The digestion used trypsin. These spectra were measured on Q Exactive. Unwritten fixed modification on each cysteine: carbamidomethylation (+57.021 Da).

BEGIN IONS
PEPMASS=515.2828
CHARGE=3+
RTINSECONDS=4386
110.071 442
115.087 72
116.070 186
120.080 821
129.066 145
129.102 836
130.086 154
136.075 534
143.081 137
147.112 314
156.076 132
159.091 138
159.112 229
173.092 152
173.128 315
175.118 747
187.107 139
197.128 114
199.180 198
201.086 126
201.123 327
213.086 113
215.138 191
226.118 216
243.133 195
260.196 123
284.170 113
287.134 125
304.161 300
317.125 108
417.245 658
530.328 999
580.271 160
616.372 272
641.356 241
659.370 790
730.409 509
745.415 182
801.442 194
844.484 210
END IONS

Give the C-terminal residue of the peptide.
It is arginine (R).

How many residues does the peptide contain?
13 residues in total.

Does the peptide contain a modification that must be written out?
No reportable modification.

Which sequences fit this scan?
DKKLEEAAELIER
Confidence: 0.98
Other possibilities: -

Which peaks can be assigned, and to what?
- y1, 175.118
- y2, 304.161
- y3, 417.245
- y4, 530.328
- y5, 659.370
- y6, 730.409
- y7, 801.442
- y2-NH3, 287.134
- y5-H2O, 641.356
- b2-H2O, 226.118

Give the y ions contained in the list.
y1, y2, y3, y4, y5, y6 and y7.

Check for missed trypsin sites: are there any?
2 (after K2 and K3).

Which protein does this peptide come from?
Phospholipid-transporting ATPase (MEDL_10727, A0A8S3QKG6), residues 628 to 640; the same sequence is also encoded elsewhere (other genes: 1).

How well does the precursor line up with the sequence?
theoretical_mz=515.2824; error=+0.8 ppm.